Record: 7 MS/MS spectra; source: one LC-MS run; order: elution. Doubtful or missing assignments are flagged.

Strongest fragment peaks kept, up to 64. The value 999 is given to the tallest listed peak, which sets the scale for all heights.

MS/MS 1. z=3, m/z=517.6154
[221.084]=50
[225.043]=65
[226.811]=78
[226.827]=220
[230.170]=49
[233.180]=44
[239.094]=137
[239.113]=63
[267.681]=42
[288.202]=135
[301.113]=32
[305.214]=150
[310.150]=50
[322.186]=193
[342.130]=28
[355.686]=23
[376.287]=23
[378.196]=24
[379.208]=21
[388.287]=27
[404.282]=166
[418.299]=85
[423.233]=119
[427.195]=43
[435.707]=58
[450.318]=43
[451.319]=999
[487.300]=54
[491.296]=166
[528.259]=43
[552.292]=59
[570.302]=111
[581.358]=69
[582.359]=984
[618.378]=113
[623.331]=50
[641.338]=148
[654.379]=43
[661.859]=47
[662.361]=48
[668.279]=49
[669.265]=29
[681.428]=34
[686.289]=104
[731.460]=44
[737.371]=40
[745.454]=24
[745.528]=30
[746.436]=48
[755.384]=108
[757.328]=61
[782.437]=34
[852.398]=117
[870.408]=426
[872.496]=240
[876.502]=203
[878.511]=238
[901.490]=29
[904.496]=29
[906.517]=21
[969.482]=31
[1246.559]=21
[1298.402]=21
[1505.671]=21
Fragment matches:
| m/z | ion |
|---|---|
| 239.113 | internal HT |
| 301.113 | internal AND |
| 305.214 | cleaved tag |
| 310.150 | internal AHT |
| 322.186 | b3 |
| 378.196 | b7²⁺ |
| 423.233 | b4 |
| 427.195 | b8-NH3²⁺ |
| 435.707 | b8²⁺ |
| 451.319 | y1 |
| 552.292 | b5-H2O |
| 570.302 | b5 |
| 582.359 | y2 |
| 623.331 | b6-H2O |
| 641.338 | b6 |
| 681.428 | y3 |
| 737.371 | b7-H2O |
| 755.384 | b7 |
| 852.398 | b8-H2O |
| 870.408 | b8 |
| 969.482 | b9 |
Candidates:
1. IAHTFANDVMK(+304.21) (99%)
Intensity explained: 56%; From protein: Tol-Pal system protein TolB (tolB, Q6MRB2); Protein positions: 161-171; Neutral mass: 1549.824 Da

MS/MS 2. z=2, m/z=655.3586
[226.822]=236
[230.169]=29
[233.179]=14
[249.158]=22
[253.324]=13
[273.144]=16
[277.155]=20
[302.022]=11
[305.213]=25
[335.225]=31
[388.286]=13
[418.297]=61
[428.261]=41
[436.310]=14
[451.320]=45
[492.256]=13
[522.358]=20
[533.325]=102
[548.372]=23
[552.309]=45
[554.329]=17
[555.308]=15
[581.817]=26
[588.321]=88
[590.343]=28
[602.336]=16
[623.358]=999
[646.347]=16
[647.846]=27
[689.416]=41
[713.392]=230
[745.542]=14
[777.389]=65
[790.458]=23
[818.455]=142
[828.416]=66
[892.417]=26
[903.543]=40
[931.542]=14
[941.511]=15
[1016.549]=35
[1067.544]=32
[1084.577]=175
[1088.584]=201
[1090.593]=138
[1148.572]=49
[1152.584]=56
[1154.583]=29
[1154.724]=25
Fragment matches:
| m/z | ion |
|---|---|
| 305.213 | cleaved tag |
| 418.297 | b1 |
| 428.261 | y4-CH4SO |
| 492.256 | y4 |
| 533.325 | b2 |
| 590.343 | b3 |
| 623.358 | parent-CH4SO²⁺ |
| 646.347 | parent-H2O²⁺ |
| 689.416 | b4 |
| 713.392 | y7-CH4SO |
| 777.389 | y7 |
| 790.458 | a5 |
| 818.455 | b5 |
| 828.416 | y8-CH4SO |
| 892.417 | y8 |
| 903.543 | a6 |
| 931.542 | b6 |
Candidates:
1. (+304.21)-LN(+0.98)GVELM(+15.99)GR (85%)
Intensity explained: 56%; From protein: Putative RNA-binding protein (rbpA, Q6MN64); Protein positions: 64-72; Neutral mass: 1308.703 Da

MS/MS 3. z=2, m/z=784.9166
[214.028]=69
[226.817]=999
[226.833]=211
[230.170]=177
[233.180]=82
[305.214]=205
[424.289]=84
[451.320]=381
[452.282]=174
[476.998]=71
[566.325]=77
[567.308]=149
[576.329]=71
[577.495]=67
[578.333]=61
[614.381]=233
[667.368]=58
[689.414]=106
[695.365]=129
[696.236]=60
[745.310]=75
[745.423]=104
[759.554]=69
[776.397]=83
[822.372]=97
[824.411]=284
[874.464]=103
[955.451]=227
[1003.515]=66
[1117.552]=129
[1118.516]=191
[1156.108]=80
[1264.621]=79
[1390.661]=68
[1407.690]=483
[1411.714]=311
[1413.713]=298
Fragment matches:
| m/z | ion |
|---|---|
| 305.214 | cleaved tag |
| 424.289 | a1 |
| 451.320 | y1 |
| 452.282 | b1 |
| 566.325 | b2 |
| 614.381 | y2 |
| 667.368 | a3 |
| 695.365 | b3 |
| 745.423 | y3 |
| 776.397 | parent-NH3²⁺ |
| 824.411 | b4 |
| 874.464 | y4 |
| 955.451 | b5 |
| 1003.515 | y5 |
| 1117.552 | y6 |
| 1118.516 | b6 |
Candidates:
1. (+304.21)-FNQ(+0.98)EMYK(+304.21) (80%)
2. (+304.21)-FN(+0.98)QEMYK(+304.21) (15%)
The peaks do not settle the modification site.
From protein: peptidylprolyl isomerase (ppiD, Q6MRQ5); Protein positions: 86-92; Neutral mass: 1567.819 Da

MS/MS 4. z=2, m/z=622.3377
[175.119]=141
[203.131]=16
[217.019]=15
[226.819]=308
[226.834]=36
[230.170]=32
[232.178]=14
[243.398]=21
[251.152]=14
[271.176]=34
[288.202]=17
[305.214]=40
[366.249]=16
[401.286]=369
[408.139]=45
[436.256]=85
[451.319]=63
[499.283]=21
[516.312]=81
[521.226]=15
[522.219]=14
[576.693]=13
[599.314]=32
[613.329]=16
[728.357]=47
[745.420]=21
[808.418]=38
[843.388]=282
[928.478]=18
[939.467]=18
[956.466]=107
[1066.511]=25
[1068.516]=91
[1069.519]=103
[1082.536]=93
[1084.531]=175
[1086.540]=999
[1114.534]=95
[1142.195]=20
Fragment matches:
| m/z | ion |
|---|---|
| 175.119 | y1 |
| 271.176 | y2-NH3 |
| 288.202 | y2 |
| 305.214 | cleaved tag |
| 401.286 | y3 |
| 408.139 | internal YQ(+0.98)D |
| 436.256 | b1 |
| 499.283 | y4-NH3 |
| 516.312 | y4 |
| 521.226 | internal YQ(+0.98)DL |
| 599.314 | b2 |
| 613.329 | parent-H2O²⁺ |
| 728.357 | b3 |
| 808.418 | y6 |
| 843.388 | b4 |
| 928.478 | a5 |
| 956.466 | b5 |
Candidates:
1. (+304.21)-MYQ(+0.98)DLIR (99%)
Intensity explained: 39%; Neutral mass: 1242.661 Da

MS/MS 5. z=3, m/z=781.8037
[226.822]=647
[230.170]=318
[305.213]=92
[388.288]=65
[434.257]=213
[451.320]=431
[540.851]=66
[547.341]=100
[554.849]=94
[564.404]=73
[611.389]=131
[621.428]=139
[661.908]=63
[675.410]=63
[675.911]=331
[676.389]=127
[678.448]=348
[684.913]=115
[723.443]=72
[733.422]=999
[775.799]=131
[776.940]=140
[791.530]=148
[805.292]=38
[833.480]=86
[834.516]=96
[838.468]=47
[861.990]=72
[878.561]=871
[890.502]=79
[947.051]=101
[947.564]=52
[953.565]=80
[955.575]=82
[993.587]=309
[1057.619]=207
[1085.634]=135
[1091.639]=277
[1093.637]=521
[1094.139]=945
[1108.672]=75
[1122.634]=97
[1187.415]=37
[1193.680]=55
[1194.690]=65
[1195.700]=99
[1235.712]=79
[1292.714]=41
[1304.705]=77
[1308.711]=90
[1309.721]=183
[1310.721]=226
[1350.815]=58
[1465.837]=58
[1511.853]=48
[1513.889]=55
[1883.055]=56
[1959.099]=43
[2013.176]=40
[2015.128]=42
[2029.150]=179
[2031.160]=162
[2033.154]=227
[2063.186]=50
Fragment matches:
| m/z | ion |
|---|---|
| 305.213 | cleaved tag |
| 434.257 | b1 |
| 451.320 | y1 |
| 547.341 | b2 |
| 554.849 | b4²⁺ |
| 564.404 | y2 |
| 611.389 | b5²⁺ |
| 621.428 | y3 |
| 675.911 | b6²⁺ |
| 676.389 | b3 |
| 678.448 | y4 |
| 733.422 | b7²⁺ |
| 775.799 | parent-H2O³⁺ |
| 776.940 | b8²⁺ |
| 791.530 | y5 |
| 833.480 | b9²⁺ |
| 834.516 | y10²⁺ |
| 861.990 | b10²⁺ |
| 878.561 | y6 |
| 890.502 | b11²⁺ |
| 947.051 | b12²⁺ |
| 955.575 | y12²⁺ |
| 993.587 | y7 |
| 1122.634 | y8 |
| 1235.712 | y9 |
| 1350.815 | b6 |
| 1465.837 | b7 |
Candidates:
1. (+304.21)-ELEK(+304.21)LEN(+0.98)SLGGIK(+304.21) (99%)
Intensity explained: 50%; Neutral mass: 2342.389 Da

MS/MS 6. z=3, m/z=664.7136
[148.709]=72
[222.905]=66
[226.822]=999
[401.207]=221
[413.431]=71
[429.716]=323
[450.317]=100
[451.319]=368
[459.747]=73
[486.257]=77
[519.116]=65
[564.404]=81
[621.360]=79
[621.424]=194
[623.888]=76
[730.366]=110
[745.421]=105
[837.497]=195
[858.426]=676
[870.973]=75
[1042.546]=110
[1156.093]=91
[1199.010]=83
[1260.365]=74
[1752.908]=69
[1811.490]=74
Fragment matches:
| m/z | ion |
|---|---|
| 451.319 | y1 |
| 564.404 | y2 |
| 621.424 | y3 |
| 730.366 | b5 |
| 837.497 | y5 |
| 858.426 | b7 |
| 1042.546 | b9 |
Candidates:
1. (+304.21)-AAD(-18.01)DAAGLAISEGLK(+304.21) (45%)
2. (+304.21)-AADD(-18.01)AAGLAISEGLK(+304.21) (45%)
The peaks do not settle the modification site.
From protein: Flagellin (hag, Q6MI33); Protein positions: 41-55; Neutral mass: 1991.119 Da

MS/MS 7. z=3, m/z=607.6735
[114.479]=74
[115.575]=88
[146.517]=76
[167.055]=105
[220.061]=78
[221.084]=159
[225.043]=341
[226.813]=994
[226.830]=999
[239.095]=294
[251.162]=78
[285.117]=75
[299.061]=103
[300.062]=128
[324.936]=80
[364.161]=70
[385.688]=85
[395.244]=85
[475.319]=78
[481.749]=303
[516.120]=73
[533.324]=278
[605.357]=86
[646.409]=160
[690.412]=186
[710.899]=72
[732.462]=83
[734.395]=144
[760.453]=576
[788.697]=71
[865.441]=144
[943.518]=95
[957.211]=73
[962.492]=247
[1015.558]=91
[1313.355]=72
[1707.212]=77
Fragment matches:
| m/z | ion |
|---|---|
| 481.749 | y6²⁺ |
| 533.324 | b2 |
| 605.357 | y3 |
| 646.409 | b3 |
| 734.395 | y4 |
| 760.453 | b4 |
| 865.441 | y5 |
| 962.492 | y6 |
Candidates:
1. (+304.21)-LDLNVPMED(-18.01)GK(+304.21) (85%)
Intensity explained: 28%; From protein: Phosphoglycerate kinase (pgk, A0A150WEW8); Protein positions: 25-35; Neutral mass: 1819.999 Da

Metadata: Proteolytic enzyme: trypsin. The mass spectrometer used for acquisition was Orbitrap Fusion Lumos.